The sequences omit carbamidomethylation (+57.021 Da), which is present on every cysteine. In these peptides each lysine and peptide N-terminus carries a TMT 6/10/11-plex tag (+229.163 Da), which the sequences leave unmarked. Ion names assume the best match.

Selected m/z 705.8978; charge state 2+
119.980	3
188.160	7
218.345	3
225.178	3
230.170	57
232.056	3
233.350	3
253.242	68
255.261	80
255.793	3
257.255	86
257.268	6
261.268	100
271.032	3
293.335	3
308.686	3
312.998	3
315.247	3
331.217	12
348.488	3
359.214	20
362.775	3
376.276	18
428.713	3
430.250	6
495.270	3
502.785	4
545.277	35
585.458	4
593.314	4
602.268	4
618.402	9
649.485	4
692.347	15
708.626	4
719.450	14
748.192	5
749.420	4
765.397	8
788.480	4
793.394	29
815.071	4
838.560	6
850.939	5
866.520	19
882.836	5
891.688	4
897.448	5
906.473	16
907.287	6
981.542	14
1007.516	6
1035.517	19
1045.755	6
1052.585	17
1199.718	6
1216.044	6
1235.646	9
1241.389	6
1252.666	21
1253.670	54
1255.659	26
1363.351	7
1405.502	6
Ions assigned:
376.276 y1 +K
618.402 y3 +LE
719.450 y4 +T
866.520 y5 +F
981.542 y6 +D
1052.585 y7 +A
359.214 b1 +E
430.250 b2 +A
545.277 b3 +D
692.347 b4 +F
793.394 b5 +T
906.473 b6 +L
1035.517 b7 +E
331.217 a1
765.397 a5
230.170 cleaved tag
Proposed peptides:
#1 EADFTLEK	high
Modified residues: only the fixed ones; Formula: C58[13C]8H105N11[15N]2O20; Precursor error: +0.2 ppm; Precursor neutral mass: 1409.781 Da

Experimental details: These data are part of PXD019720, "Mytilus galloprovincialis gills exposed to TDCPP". Derived from Mytilus galloprovincialis. Recorded for this sample: run type: fraction series; material: gills; mixed conditions: control, solvent control (acetone) and TDCPP 10 µg/L at 7 and 28 days; extract: high pH reversed-phase peptide fraction; fraction: fraction 3. The protease here was trypsin. Instrument: LTQ Orbitrap Elite.